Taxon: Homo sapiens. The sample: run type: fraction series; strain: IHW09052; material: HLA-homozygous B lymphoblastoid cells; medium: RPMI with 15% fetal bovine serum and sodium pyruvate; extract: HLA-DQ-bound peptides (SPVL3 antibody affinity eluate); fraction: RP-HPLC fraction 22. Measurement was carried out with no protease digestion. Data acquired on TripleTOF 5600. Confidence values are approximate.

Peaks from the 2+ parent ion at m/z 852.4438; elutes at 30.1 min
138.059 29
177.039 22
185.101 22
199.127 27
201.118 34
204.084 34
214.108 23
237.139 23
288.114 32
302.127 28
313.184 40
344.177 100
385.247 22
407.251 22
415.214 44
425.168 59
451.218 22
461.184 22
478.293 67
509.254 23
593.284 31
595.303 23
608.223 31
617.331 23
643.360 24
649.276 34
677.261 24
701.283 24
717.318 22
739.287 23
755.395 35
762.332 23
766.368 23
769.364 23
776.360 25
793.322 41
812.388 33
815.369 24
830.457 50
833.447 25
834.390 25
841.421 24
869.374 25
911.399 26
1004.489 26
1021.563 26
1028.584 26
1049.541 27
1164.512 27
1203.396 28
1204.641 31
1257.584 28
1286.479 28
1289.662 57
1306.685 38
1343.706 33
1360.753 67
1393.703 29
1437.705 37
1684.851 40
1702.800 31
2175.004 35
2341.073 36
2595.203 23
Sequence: APPVLPADSSSPAVAPDL
ID confidence: 60%
Observed mass: 1702.873 Da
Annotated peaks: 344.177 (y3), 415.214 (y4), 478.293 (b5), 830.457 (b9-H2O), 1004.489 (b11-H2O), 1289.662 (b14)